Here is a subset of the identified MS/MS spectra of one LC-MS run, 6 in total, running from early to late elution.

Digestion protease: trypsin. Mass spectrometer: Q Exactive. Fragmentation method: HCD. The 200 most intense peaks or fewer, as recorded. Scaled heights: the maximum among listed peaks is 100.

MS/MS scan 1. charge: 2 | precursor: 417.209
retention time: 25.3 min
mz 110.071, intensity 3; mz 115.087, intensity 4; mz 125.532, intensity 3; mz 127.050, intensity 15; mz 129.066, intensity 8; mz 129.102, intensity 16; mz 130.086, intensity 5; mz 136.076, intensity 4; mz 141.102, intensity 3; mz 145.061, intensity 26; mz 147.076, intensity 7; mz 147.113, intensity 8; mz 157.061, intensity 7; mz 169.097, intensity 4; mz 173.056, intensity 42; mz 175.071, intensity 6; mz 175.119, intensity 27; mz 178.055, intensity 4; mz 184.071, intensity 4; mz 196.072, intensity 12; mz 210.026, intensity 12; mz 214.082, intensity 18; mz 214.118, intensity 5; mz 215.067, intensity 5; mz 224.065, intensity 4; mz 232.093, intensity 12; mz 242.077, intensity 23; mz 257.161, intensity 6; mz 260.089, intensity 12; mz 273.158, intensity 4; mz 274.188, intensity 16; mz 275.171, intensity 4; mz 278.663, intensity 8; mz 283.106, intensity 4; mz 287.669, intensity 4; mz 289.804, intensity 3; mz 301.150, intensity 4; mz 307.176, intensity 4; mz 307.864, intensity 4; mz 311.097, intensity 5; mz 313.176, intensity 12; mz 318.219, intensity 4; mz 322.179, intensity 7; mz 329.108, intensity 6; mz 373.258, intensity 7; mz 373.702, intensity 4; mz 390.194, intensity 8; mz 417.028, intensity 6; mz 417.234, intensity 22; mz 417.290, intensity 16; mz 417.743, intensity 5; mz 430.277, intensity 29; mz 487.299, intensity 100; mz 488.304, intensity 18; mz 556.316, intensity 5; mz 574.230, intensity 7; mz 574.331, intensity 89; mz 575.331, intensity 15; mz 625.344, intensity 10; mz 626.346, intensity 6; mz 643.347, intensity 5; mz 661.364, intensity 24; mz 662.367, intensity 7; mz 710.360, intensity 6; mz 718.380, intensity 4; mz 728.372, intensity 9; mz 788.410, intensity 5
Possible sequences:
#1 DGSSGGVVR - firm
Matched peaks:
145.061,a2
147.076,int SS-28
157.061,int SS-18
173.056,b2
175.071,int SS
175.119,y1
214.118,int GGV
232.093,a3
242.077,b3-18
257.161,y2-17
260.089,b3
274.188,y2
278.663,y6-18^2
287.669,y6^2
301.150,int SGGV
322.179,y7-18^2
329.108,b4-18
373.258,y3
430.277,y4
487.299,y5
488.304,y5 M+1
556.316,y6-18
574.331,y6
575.331,y6 M+1
643.347,y7-18
661.364,y7
662.367,y7 M+1
718.380,y8

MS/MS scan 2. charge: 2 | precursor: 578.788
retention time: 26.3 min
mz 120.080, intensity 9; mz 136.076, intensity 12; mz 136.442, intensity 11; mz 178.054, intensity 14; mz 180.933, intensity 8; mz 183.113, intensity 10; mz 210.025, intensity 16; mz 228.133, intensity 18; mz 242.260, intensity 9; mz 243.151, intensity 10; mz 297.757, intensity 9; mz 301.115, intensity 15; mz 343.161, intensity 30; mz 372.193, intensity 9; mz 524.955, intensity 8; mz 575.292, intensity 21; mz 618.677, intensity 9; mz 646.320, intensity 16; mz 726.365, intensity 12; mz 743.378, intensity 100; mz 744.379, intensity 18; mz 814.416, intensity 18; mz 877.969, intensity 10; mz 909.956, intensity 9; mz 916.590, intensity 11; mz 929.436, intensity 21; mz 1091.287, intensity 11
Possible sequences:
#1 LNDAPAGSGGAAR - good
Matched peaks:
228.133,b2
301.115,int NDA
343.161,b3
372.193,y9^2
575.292,y7
646.320,y8
743.378,y9
744.379,y9 M+1
814.416,y10
929.436,y11

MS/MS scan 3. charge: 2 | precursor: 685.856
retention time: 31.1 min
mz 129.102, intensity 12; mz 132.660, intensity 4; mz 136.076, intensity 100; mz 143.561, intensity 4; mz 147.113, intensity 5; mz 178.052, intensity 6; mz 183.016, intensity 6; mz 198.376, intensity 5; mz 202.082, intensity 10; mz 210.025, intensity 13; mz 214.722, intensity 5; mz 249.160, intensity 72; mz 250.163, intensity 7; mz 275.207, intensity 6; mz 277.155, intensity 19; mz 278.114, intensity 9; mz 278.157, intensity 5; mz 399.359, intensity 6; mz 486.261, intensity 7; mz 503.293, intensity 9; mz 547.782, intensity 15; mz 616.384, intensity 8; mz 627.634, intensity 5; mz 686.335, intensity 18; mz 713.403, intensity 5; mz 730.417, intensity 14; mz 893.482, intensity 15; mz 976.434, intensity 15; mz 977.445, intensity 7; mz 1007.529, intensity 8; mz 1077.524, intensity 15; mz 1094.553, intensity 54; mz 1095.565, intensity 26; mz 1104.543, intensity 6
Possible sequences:
#1 YLSNYNLNNKK - firm
Matched peaks:
129.102,y1-18
136.076,immonium Y
147.113,y1
202.082,int SN
249.160,a2
250.163,a2 M+1
275.207,y2
277.155,b2
278.114,int NY
278.157,b2 M+1
486.261,y4-17
503.293,y4
547.782,y9^2
616.384,y5
713.403,y6-17
730.417,y6
893.482,y7
1007.529,y8
1077.524,y9-17
1094.553,y9
1095.565,y9 M+1

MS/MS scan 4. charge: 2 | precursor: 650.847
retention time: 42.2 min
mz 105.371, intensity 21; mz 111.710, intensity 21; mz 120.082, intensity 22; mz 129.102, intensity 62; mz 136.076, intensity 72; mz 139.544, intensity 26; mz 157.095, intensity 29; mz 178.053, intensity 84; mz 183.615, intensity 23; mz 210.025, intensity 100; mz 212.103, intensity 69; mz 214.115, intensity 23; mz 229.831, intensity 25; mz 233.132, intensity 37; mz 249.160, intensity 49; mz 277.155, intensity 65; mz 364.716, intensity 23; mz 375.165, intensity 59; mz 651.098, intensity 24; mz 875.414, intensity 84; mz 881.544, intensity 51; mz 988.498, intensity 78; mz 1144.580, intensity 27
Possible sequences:
#1 GVGVINQLDETR - good
Matched peaks:
129.102,a2
157.095,b2
214.115,b3
875.414,y7
988.498,y8
1144.580,y10

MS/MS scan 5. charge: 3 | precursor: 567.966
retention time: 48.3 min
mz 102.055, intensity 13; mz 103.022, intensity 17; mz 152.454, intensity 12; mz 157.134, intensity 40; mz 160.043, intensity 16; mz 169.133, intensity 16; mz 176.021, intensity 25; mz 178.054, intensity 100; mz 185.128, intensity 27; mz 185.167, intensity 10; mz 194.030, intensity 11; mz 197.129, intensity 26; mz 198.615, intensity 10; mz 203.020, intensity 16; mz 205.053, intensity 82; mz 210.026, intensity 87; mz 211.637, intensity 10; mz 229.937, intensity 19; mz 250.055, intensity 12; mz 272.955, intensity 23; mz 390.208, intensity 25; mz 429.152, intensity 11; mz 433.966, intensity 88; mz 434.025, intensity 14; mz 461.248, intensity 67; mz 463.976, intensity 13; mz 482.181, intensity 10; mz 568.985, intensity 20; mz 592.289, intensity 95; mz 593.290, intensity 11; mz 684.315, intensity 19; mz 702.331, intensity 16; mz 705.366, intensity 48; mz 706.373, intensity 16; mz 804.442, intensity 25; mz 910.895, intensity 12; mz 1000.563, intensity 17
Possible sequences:
#1 ALESETAPVVIMATNR - good
Matched peaks:
102.055,immonium E
157.134,a2
185.128,b2
390.208,y3
461.248,y4
592.289,y5
593.290,y5 M+1
684.315,b7-18
702.331,b7
705.366,y6
706.373,y6 M+1
804.442,y7
1000.563,y9

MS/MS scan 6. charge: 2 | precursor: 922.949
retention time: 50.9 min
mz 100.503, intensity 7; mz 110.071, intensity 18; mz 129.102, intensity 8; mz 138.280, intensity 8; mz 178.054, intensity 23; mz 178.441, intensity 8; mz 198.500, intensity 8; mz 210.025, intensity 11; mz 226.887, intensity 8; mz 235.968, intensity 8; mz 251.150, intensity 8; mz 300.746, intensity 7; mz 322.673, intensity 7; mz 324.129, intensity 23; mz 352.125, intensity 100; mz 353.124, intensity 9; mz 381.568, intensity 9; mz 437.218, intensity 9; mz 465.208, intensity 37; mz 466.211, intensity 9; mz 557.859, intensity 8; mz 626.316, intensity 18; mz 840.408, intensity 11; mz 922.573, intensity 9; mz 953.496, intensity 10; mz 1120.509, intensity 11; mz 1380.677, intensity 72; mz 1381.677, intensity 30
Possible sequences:
#1 [Acetyl]-GDHLPAC[Carbamidomethyl]VIDVGTGYTK - good
Matched peaks:
110.071,immonium H
129.102,y1-18
251.150,int HL
324.129,a3
352.125,b3
465.208,b4
466.211,b4 M+1
626.316,y6
840.408,y8
953.496,y9
1120.509,b10
1380.677,y13
1381.677,y13 M+1